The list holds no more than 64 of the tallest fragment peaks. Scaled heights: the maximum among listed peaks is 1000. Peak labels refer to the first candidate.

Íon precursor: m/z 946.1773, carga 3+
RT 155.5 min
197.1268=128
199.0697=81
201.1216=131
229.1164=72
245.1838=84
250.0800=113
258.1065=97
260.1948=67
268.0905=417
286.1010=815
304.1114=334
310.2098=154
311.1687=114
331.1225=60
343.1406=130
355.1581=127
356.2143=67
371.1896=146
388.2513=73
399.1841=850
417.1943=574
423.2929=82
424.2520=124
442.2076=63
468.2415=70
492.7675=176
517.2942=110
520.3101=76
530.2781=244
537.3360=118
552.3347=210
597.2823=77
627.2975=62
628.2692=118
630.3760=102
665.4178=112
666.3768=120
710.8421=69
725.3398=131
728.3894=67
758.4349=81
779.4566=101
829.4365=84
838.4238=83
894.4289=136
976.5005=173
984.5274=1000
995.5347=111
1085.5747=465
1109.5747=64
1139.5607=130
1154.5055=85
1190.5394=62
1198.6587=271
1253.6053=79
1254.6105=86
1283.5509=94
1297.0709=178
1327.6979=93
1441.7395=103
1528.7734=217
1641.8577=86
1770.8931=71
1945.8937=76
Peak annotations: 197.1268 [PV internal]; 199.0697 [b_2-H2O]; 201.1216 [SL internal]; 258.1065 [EQ internal]; 260.1948 [y_2]; 286.1010 [b_3-H2O]; 304.1114 [b_3]; 310.2098 [PVL internal]; 311.1687 [NPV internal]; 331.1225 [SNE internal]; 355.1581 [PEQ internal]; 356.2143 [LLE internal]; 371.1896 [EQL internal]; 388.2513 [y_3]; 399.1841 [b_4-H2O]; 417.1943 [b_4]; 423.2929 [PVLL internal]; 424.2520 [LNPV internal]; 468.2415 [PEQL internal]; 492.7675 [y_8^2+]; 517.2942 [y_4]; 530.2781 [b_5]; 552.3347 [PVLLE internal]; 597.2823 [PEQLE internal]; 627.2975 [b_6-NH3]; 630.3760 [y_5]; 665.4178 [PVLLEI internal]; 725.3398 [PEQLEQ internal]; 758.4349 [y_6]; 984.5274 [y_8]; 1085.5747 [y_9]; 1198.6587 [y_10]; 1327.6979 [y_11]; 1441.7395 [y_12]; 1528.7734 [y_13]; 1641.8577 [y_14]; 1770.8931 [y_15]
First choice: [Acetyl]-SSSLLNPVLLEISNELTPEQLEQIK, confident, 99%
PTMs: acetylation on the N-terminus; Chemical formula: C125H210N30O44; Monoisotopic mass: 2835.5117 Da; Precursor error: -0.6 ppm; Explained intensity: 72%; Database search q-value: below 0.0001; Source protein: Fas (tnfrsf6)-associated via death domain (fadd, A0A671UHS6); Protein positions: 2-26; Protein's organism: Sparus aurata; Neutral mass: 2835.510 Da

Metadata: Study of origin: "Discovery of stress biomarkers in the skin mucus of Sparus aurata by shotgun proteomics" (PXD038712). organism=Sparus aurata. Recorded for this sample: material: skin mucus; treatment: hypoxia. The peptides result from digestion with trypsin. Which instrument? Q Exactive.